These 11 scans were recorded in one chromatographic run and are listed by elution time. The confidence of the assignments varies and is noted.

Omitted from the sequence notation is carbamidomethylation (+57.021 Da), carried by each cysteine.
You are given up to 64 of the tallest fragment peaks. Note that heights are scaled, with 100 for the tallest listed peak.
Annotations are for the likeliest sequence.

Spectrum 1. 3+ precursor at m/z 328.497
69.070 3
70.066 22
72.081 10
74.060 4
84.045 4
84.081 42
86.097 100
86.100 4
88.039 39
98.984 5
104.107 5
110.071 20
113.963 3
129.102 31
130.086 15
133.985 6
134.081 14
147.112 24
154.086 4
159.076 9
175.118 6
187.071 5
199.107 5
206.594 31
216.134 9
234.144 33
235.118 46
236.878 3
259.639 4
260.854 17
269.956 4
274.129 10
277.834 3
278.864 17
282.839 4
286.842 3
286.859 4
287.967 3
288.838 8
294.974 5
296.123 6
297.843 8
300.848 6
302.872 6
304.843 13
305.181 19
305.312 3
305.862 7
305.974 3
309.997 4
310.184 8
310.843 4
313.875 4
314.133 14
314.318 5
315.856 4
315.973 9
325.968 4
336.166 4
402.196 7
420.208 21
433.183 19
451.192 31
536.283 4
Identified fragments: {"immonium P": 70.066, "y1++": 74.060, "immonium K-NH3": 84.081, "immonium L/I": 86.097, "immonium D": 88.039, "immonium H": 110.071, "y1-H2O+": 129.102, "y1-NH3+": 130.086, "y1+": 147.112, "internal AS": 159.076, "internal DA": 187.071, "internal PT": 199.107, "y2-H2O+": 216.134, "y2+": 234.144, "b2+": 235.118, "internal PTD-H2O": 296.123, "y3+": 305.181, "internal PTD": 314.133, "b3+": 336.166, "y4-H2O+": 402.196, "y4+": 420.208, "b4-H2O+": 433.183, "b4+": 451.192}
Hits: {"HPTDLDASK": "99%"}
Theoretical neutral mass: 982.4720 Da
Intensity explained: 66%
Bond coverage: 7 of 8

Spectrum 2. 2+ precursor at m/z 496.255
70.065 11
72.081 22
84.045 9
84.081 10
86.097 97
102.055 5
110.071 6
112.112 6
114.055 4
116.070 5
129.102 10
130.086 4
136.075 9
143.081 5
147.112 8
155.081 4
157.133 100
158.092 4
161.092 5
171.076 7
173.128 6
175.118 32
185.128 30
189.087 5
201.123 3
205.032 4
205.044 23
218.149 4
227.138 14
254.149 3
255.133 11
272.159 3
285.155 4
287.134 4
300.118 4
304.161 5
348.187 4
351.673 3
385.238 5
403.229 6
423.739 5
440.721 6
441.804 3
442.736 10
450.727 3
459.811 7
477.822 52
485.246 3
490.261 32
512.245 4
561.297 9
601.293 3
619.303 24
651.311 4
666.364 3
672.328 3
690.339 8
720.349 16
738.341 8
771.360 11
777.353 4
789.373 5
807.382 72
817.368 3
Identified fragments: {"immonium V": 72.081, "immonium E-H2O": 84.045, "immonium L/I": 86.097, "immonium E": 102.055, "a2+": 157.133, "y1-NH3+": 158.092, "internal ST-CO": 161.092, "internal ST-H2O": 171.076, "internal LS-CO": 173.128, "y1+": 175.118, "b2+": 185.128, "internal ST": 189.087, "internal LS": 201.123, "b3-H2O+": 254.149, "b3+": 272.159, "y2-NH3+": 287.134, "y2+": 304.161, "y6-H2O++": 351.673, "y3+": 403.229, "y4+": 490.261, "y5-H2O+": 601.293, "y5+": 619.303, "y6+": 720.349, "y7-H2O+": 789.373, "y7+": 807.382}
Hits: {"ALSTESVER": "99%"}
Theoretical neutral mass: 990.4982 Da
Intensity explained: 62%
Bond coverage: 7 of 8

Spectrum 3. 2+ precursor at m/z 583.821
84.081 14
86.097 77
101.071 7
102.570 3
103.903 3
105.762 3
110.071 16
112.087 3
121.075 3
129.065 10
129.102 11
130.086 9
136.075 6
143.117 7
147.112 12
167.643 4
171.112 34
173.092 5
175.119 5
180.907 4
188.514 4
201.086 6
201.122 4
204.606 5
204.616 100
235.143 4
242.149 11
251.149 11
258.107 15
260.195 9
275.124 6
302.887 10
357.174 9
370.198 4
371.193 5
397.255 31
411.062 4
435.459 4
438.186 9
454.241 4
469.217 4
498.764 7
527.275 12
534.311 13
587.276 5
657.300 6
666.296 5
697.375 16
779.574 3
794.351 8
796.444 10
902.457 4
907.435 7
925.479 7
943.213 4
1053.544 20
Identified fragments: {"immonium K-NH3": 84.081, "immonium L/I": 86.097, "internal GA-CO": 101.071, "immonium H": 110.071, "internal GA": 129.065, "y1-H2O+": 129.102, "y1-NH3+": 130.086, "immonium Y": 136.075, "a2+": 143.117, "y1+": 147.112, "b2+": 171.112, "internal AE-CO": 173.092, "internal AE": 201.086, "b3+": 242.149, "internal HL": 251.149, "internal GAE": 258.107, "y2+": 260.195, "internal HH": 275.124, "internal GAEV": 357.174, "b4+": 371.193, "y3+": 397.255, "internal YHH": 438.186, "y7-H2O++": 454.241, "y8++": 498.764, "y9++": 527.275, "y4+": 534.311, "y5+": 697.375, "y6+": 796.444, "b8+": 907.435, "y7+": 925.479, "y9+": 1053.544}
Hits: {"IGAEVYHHLK": "99%"}
Theoretical neutral mass: 1165.6244 Da
Intensity explained: 67%
Bond coverage: 9 of 9

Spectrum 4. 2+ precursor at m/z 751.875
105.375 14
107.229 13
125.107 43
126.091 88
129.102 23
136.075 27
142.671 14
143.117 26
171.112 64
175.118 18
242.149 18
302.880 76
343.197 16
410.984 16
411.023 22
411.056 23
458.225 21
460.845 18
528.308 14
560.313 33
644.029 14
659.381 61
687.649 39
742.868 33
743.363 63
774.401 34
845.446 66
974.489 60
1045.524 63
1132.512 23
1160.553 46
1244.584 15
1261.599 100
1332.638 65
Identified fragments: {"a1+": 143.117, "b1+": 171.112, "y1+": 175.118, "b2+": 242.149, "b3+": 343.197, "b4+": 458.225, "y5+": 560.313, "y6+": 659.381, "prec-H2O++": 742.868, "prec-NH3++": 743.363, "y7+": 774.401, "y8+": 845.446, "y9+": 974.489, "y10+": 1045.524, "y11+": 1160.553, "y12-NH3+": 1244.584, "y12+": 1261.599, "y13+": 1332.638}
Hits: {"[Acetyl]-KATDAEADVASLNR": "80%", "K[Acetyl]ATDAEADVASLNR": "20%"}
Same sequence; the site is what is uncertain.

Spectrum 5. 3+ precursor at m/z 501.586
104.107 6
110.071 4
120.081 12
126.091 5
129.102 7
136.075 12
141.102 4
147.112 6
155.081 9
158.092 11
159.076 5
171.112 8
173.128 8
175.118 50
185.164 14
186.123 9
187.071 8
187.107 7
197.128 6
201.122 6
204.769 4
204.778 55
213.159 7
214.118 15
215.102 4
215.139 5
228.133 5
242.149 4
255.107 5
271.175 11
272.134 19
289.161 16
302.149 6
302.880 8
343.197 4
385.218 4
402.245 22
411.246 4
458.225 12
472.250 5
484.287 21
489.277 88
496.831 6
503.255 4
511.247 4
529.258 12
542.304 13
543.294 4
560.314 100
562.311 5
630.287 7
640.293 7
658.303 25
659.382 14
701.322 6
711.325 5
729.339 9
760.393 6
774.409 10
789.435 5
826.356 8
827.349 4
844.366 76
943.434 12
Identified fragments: {"y1-NH3+": 158.092, "internal AS": 159.076, "b1+": 171.112, "internal SL-CO": 173.128, "y1+": 175.118, "internal DA": 187.071, "internal DV-CO": 187.107, "internal SL": 201.122, "internal DV": 215.102, "internal LN": 228.133, "b2+": 242.149, "y2-NH3+": 272.134, "y2+": 289.161, "b3+": 343.197, "y3-NH3+": 385.218, "y3+": 402.245, "b4+": 458.225, "y4-NH3+": 472.250, "y4+": 489.277, "b5-H2O+": 511.247, "b5+": 529.258, "y5-H2O+": 542.304, "y5+": 560.314, "b6-H2O+": 640.293, "b6+": 658.303, "y6+": 659.382, "b7-H2O+": 711.325, "b7+": 729.339, "y7+": 774.409, "b8-H2O+": 826.356, "b8+": 844.366, "b9+": 943.434}
Hits: {"[Acetyl]-KATDAEADVASLNR": "99%"}
Theoretical neutral mass: 1501.7373 Da
Intensity explained: 67%
Bond coverage: 13 of 13

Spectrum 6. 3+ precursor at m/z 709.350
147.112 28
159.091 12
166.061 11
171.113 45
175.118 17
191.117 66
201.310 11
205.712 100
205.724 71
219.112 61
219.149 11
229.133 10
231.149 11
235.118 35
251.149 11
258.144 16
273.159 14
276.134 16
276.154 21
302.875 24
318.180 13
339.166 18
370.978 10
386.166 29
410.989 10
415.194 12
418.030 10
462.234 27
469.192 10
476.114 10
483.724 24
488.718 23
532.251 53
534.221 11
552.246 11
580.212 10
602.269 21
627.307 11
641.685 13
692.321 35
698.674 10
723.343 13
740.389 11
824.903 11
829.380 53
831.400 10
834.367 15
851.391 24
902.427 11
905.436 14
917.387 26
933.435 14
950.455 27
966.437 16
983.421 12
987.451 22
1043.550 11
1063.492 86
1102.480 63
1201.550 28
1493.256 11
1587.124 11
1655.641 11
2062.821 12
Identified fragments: {"y1+": 147.112, "immonium W": 159.091, "b1+": 171.113, "y2-H2O+": 258.144, "y2+": 276.154, "b2+": 318.180, "y6++": 415.194, "y3+": 462.234, "y7++": 483.724, "y8++": 532.251, "internal FQEE": 534.221, "internal FFQE": 552.246, "internal PHHTE": 602.269, "y5+": 692.321, "y6+": 829.380, "y13++": 831.400, "b6-NH3+": 834.367, "b6+": 851.391, "b7-NH3+": 933.435, "b7+": 950.455, "y7+": 966.437, "y8+": 1063.492}
Hits: {"[Acetyl]-KFFQEEVIPHHTEWEK": "85%", "K[Acetyl]FFQEEVIPHHTEWEK": "10%"}
Same sequence; the site is what is uncertain.
Theoretical neutral mass: 2125.0269 Da
Intensity explained: 39%
Bond coverage: 12 of 15

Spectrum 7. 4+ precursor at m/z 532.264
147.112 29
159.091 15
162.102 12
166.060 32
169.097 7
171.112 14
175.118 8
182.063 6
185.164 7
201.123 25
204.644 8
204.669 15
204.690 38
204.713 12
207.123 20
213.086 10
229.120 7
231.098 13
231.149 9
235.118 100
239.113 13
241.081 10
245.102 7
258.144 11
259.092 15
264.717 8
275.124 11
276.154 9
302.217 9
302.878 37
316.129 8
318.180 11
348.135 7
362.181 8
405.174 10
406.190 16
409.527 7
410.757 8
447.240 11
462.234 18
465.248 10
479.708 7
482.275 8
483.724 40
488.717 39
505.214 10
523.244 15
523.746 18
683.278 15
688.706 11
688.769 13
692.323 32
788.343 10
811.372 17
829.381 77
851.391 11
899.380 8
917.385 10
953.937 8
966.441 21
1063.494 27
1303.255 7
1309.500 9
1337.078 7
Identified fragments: {"y1+": 147.112, "immonium W": 159.091, "b1+": 171.112, "y2-H2O+": 258.144, "y2+": 276.154, "b2+": 318.180, "internal FQE": 405.174, "y6-H2O++": 406.190, "b3-H2O+": 447.240, "y3+": 462.234, "b3+": 465.248, "y7++": 483.724, "internal HHTE": 505.214, "y8-H2O++": 523.244, "y8-H2O++ isotope": 523.746, "y5+": 692.323, "internal PHHTEW": 788.343, "y6-H2O+": 811.372, "y6+": 829.381, "b6+": 851.391, "y7+": 966.441, "y8+": 1063.494}
Hits: {"[Acetyl]-KFFQEEVIPHHTEWEK": "65%", "K[Acetyl]FFQEEVIPHHTEWEK": "30%"}
Same sequence; the site is what is uncertain.

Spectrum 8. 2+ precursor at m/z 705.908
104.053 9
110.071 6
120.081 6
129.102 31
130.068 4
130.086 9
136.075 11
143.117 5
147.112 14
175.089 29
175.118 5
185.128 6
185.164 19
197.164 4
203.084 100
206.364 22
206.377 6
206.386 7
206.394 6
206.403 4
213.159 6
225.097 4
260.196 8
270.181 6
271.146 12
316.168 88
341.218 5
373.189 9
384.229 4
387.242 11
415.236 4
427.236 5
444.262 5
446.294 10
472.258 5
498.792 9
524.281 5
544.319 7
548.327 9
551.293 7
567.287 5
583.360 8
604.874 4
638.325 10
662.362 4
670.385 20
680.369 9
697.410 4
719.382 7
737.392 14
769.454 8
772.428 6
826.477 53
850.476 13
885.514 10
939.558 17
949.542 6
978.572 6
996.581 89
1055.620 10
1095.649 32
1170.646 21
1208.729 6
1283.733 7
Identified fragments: {"immonium M": 104.053, "immonium H": 110.071, "y1-H2O+": 129.102, "y1-NH3+": 130.086, "y1+": 147.112, "a2+": 175.089, "internal AL": 185.128, "internal LV-CO": 185.164, "b2+": 203.084, "internal LV": 213.159, "internal SH": 225.097, "y2+": 260.196, "internal LVG": 270.181, "b3+": 316.168, "internal ALVG": 341.218, "a4+": 387.242, "b4+": 415.236, "a5+": 444.262, "y4+": 446.294, "b5+": 472.258, "y10++": 498.792, "y11++": 548.327, "y5+": 583.360, "y12++": 604.874, "y6+": 670.385, "y7+": 769.454, "y8+": 826.477, "y9+": 939.558, "y10-H2O+": 978.572, "y10+": 996.581, "y11+": 1095.649, "y12+": 1208.729}
Hits: {"MALVGLGVSHSVLK": "99%"}
Theoretical neutral mass: 1409.8065 Da
Intensity explained: 71%
Bond coverage: 11 of 13

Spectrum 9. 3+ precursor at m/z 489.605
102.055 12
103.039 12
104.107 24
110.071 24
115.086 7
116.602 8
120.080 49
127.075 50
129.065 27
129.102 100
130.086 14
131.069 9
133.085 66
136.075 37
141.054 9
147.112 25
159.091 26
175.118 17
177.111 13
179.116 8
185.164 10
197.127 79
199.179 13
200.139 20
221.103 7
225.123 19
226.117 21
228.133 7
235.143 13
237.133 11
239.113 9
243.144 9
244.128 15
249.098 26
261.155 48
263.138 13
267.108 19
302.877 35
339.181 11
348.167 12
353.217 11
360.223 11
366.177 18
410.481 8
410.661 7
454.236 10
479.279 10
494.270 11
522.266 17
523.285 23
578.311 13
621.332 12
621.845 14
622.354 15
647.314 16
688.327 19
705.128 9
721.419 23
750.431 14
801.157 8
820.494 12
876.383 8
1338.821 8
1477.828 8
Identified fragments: {"immonium E": 102.055, "immonium H": 110.071, "y1-H2O+": 129.102, "y1-NH3+": 130.086, "immonium Y": 136.075, "y1+": 147.112, "a2+": 197.127, "b2+": 225.123, "y2-H2O+": 243.144, "y2-NH3+": 244.128, "y2+": 261.155, "internal VEH-H2O": 348.167, "y3+": 360.223, "internal VEH": 366.177, "y8++": 479.279, "y4+": 523.285, "y11++": 621.845, "y5+": 622.354, "b6+": 647.314, "y6+": 721.419, "y7+": 820.494}
Hits: {"[Gln->pyro-Glu]-QIGVEHVVVYVNK": "99%"}
Theoretical neutral mass: 1465.7929 Da
Intensity explained: 43%
Bond coverage: 9 of 12

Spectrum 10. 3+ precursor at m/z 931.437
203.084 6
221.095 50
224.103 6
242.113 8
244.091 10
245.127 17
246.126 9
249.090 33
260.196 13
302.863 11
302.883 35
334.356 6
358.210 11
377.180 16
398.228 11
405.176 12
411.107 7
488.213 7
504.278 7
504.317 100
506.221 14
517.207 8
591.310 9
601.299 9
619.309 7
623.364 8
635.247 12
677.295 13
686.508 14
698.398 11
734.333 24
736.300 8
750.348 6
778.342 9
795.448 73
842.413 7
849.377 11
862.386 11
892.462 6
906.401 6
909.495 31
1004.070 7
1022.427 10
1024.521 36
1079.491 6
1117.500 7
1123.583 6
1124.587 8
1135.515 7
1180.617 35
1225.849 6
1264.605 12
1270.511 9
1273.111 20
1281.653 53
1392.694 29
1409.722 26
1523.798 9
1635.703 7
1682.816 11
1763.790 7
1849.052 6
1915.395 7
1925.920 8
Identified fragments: {"a2+": 221.095, "internal PSG-H2O": 224.103, "internal PSG": 242.113, "internal DQ": 244.091, "internal PF": 245.127, "b2+": 249.090, "y2+": 260.196, "internal PFI": 358.210, "y7++": 398.228, "internal PSGY": 405.176, "y4+": 504.317, "internal PSGYT": 506.221, "internal LDQC": 517.207, "internal PSGYTL": 619.309, "b6-H2O+": 635.247, "y6+": 698.398, "b7-H2O+": 736.300, "y7+": 795.448, "b8-H2O+": 849.377, "y8-NH3+": 892.462, "y8+": 909.495, "y9+": 1024.521, "y10+": 1123.583, "y10+ isotope": 1124.587, "y11+": 1180.617, "b11+": 1270.511, "y12+": 1281.653, "y13-NH3+": 1392.694, "y13+": 1409.722, "y15+": 1682.816, "y17+": 1925.920}
Hits: {"M[Oxidation]TPSGYTLDQCIQTGVDNPGHPFIK": "99%"}
Theoretical neutral mass: 2791.2946 Da
Intensity explained: 67%
Bond coverage: 14 of 24

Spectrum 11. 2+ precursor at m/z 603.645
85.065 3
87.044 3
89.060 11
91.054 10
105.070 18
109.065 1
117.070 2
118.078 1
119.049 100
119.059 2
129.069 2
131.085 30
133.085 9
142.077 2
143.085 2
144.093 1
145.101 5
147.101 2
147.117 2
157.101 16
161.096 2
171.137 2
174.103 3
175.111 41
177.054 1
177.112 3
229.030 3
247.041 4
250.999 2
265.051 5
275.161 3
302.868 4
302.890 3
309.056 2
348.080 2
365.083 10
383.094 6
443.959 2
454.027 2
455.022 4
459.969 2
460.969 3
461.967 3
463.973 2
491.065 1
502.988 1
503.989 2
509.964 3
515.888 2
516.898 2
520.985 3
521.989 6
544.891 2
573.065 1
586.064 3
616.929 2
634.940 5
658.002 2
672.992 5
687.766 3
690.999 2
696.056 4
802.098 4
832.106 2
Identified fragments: no assignments
Hits: no peptide assigned

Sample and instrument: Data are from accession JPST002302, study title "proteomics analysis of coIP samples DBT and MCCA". The biological source of the sample is Mus musculus. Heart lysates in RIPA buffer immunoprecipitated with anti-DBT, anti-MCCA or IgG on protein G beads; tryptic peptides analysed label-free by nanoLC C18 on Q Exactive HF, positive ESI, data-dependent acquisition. The sample: genotype: wild type; treatment: IgG control pull-down. Digestion: trypsin. Spectra were acquired by HCD fragmentation.